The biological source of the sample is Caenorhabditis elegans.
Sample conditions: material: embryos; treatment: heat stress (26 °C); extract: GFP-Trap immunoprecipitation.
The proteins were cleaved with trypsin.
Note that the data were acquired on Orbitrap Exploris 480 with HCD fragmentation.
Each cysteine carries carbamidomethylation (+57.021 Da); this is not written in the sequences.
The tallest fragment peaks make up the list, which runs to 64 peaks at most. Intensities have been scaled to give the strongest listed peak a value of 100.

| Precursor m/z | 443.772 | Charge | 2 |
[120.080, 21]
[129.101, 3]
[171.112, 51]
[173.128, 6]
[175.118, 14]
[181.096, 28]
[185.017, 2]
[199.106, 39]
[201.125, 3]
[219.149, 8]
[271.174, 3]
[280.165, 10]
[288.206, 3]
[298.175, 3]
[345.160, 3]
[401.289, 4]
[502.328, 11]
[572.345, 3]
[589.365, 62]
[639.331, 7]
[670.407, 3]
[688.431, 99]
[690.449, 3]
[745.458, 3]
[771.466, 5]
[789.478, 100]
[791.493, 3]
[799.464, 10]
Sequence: PTVSTLLR, probability 99%
Modified residues: none
Elemental formula: C39H71N11O12
Calculated mass: 885.5284 Da
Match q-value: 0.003
From protein: FACT complex subunit spt-16 (spt-16, Q9N5R9)
Location: 101-108
Protein's organism: Caenorhabditis elegans
Measured neutral mass: 885.529 Da
Cleavage: one end was not made by the enzyme
Stretches of unproven order: none
Fragment assignments: 175.118 y1 | 401.289 y3 | 502.328 y4 | 589.365 y5 | 688.431 y6 | 789.478 y7 | 199.106 b2 | 298.175 b3 | 271.174 y2-NH3 | 771.466 y7-H2O | 181.096 b2-H2O | 280.165 b3-H2O | 171.112 a2